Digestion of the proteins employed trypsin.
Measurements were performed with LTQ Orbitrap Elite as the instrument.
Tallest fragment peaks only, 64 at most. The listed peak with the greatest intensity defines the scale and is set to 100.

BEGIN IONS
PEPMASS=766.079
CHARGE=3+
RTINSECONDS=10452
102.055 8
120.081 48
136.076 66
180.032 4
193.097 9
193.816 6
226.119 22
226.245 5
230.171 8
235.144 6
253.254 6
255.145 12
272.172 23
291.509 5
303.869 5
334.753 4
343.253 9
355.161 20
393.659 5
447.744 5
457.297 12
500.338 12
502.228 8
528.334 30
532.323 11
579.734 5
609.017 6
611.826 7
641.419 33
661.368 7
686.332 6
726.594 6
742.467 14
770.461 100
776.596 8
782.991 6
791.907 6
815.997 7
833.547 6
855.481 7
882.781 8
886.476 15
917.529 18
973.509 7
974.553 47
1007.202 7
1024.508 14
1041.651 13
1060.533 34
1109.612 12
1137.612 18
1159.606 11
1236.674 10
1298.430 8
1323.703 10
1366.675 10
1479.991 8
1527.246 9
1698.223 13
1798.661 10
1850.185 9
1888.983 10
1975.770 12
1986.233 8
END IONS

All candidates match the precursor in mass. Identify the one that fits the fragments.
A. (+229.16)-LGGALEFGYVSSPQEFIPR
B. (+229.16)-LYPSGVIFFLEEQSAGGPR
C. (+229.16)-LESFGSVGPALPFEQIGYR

A.

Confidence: confident
Annotated peaks:
ion	m/z
immonium E	102.055
immonium F	120.081
immonium Y	136.076
PQ internal	226.119
intact tag	230.171
y2-NH3	255.145
y2	272.172
b1	343.253
PQE internal	355.161
b3	457.297
a4	500.338
PQEF internal	502.228
b4	528.334
y4	532.323
b5	641.419
y5	661.368
a6	742.467
b6	770.461
y7	886.476
b7	917.529
y8	973.509
b8	974.553
y9	1060.533
a9	1109.612
b9	1137.612
y10	1159.606
b10	1236.674
b11	1323.703